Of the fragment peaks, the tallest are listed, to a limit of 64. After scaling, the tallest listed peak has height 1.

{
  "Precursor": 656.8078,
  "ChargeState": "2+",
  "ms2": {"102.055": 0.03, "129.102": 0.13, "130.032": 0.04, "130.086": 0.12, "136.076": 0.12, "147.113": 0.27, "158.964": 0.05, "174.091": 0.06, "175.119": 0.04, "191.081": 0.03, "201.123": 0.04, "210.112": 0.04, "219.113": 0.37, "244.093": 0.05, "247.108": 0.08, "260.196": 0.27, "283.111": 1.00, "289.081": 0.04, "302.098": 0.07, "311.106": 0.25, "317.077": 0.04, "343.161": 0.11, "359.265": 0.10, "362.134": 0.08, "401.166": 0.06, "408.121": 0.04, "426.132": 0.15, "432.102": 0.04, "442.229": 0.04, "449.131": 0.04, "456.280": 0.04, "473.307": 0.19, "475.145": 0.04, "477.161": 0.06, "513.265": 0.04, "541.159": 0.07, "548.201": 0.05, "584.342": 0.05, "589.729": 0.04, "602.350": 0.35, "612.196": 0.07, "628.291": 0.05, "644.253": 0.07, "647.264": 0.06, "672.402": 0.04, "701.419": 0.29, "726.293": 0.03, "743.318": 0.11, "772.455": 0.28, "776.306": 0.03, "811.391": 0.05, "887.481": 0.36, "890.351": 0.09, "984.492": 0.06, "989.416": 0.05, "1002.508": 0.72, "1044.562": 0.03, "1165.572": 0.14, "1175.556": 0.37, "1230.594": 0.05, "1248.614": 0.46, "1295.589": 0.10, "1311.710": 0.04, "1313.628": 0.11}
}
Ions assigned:
147.113  y1 +K
260.196  y2 +L
359.265  y3 +V
473.307  y4 +N
602.350  y5 +E
701.419  y6 +V
772.455  y7 +A
887.481  y8 +D
1002.508  y9 +D
1165.572  y10 +Y
311.106  b2 +M(ox)Y
426.132  b3 +D
541.159  b4 +D
612.196  b5 +A
129.102  y1-H2O
130.086  y1-NH3
456.280  y4-NH3
584.342  y5-H2O
984.492  y9-H2O
247.108  b2-CH4SO
362.134  b3-CH4SO
408.121  b3-H2O
477.161  b4-CH4SO
548.201  b5-CH4SO
647.264  b6-CH4SO
776.306  b7-CH4SO
890.351  b8-CH4SO
989.416  b9-CH4SO
283.111  a2
244.093  int(EN)
302.098  int(DDA)
343.161  int(VEN)
401.166  int(DDAV)
442.229  int(VENV)
102.055  imm E
136.076  imm Y
Candidates:
* M(ox)YDDAVENVLK (prob. 99%)
Theoretical neutral mass: 1311.6017 Da
Explained intensity: 70%
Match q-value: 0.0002
Protein match: Regulatory protein, ArsR (NCAV_0538, A0A2K5AQ01)
Location: 1-11
Protein's organism: Candidatus Nitrosocaldus
Neutral mass: 1311.601 Da

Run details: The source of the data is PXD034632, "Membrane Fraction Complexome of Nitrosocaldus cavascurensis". The material is from Candidatus Nitrosocaldus cavascurensis. Proteolytic enzyme: trypsin. Spectrometer: Q Exactive HF. Note that fragments of known charge are reported as if singly charged.